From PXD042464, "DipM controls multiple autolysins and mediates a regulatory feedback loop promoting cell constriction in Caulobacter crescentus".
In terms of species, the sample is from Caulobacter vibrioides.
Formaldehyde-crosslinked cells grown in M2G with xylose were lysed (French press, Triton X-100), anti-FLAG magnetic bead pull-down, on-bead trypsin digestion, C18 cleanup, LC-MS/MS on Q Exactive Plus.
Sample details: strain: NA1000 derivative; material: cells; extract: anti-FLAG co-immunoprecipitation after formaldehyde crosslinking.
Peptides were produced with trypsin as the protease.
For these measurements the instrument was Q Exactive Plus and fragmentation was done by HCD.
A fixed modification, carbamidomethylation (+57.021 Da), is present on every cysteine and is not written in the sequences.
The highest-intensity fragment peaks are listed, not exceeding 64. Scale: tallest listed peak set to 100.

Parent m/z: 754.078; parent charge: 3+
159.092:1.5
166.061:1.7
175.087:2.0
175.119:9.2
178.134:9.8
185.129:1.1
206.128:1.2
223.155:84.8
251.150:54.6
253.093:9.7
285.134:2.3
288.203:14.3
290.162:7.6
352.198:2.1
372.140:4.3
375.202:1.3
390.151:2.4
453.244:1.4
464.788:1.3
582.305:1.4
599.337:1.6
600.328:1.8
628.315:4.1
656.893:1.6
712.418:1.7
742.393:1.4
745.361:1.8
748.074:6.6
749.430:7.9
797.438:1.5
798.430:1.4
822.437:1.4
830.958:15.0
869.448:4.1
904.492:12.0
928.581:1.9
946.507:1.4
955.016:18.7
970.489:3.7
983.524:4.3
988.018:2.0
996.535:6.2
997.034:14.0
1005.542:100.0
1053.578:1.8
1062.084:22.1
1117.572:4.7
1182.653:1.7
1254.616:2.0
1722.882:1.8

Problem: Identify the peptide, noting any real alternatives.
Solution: HITTFYGQLAAEKAGVREIR
Match probability: 99%

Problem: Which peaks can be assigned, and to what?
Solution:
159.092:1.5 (?)
166.061:1.7 (?)
175.087:2.0 (?)
175.119:9.2 (y1)
178.134:9.8 (?)
185.129:1.1 (internal LA)
206.128:1.2 (?)
223.155:84.8 (a2)
251.150:54.6 (b2)
253.093:9.7 (?)
285.134:2.3 (?)
288.203:14.3 (y2)
290.162:7.6 (?)
352.198:2.1 (b3)
372.140:4.3 (?)
375.202:1.3 (?)
390.151:2.4 (?)
453.244:1.4 (b4)
464.788:1.3 (y8++)
582.305:1.4 (b5-H2O)
599.337:1.6 (?)
600.328:1.8 (?)
628.315:4.1 (?)
656.893:1.6 (y12++)
712.418:1.7 (y6-NH3)
742.393:1.4 (?)
745.361:1.8 (b6-H2O)
748.074:6.6 (precursor-H2O+++)
749.430:7.9 (y14++)
797.438:1.5 (?)
798.430:1.4 (?)
822.437:1.4 (y15-NH3++)
830.958:15.0 (y15++)
869.448:4.1 (?)
904.492:12.0 (y16++)
928.581:1.9 (?)
946.507:1.4 (y17-NH3++)
955.016:18.7 (y17++)
970.489:3.7 (?)
983.524:4.3 (?)
988.018:2.0 (?)
996.535:6.2 (y18-H2O++)
997.034:14.0 (y18-NH3++)
1005.542:100.0 (y18++)
1053.578:1.8 (y19-NH3++)
1062.084:22.1 (y19++)
1117.572:4.7 (?)
1182.653:1.7 (y11-NH3)
1254.616:2.0 (?)
1722.882:1.8 (?)

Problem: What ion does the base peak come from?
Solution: m/z 1005.542 corresponds to y18++, i.e. the last 18 residues (TTFYGQLAAEKAGVREIR), charge 2+.

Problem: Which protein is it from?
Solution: Soluble lytic murein transglycosylase SdpA (sdpA, A0A0H3C7P1), residues 406 to 425.

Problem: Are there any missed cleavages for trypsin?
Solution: The missed-cleavage count is 2, with no cut after K13 and R17.

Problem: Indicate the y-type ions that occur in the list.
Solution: y1, y2, y8, y12, y14, y15, y16, y17, y18 and y19.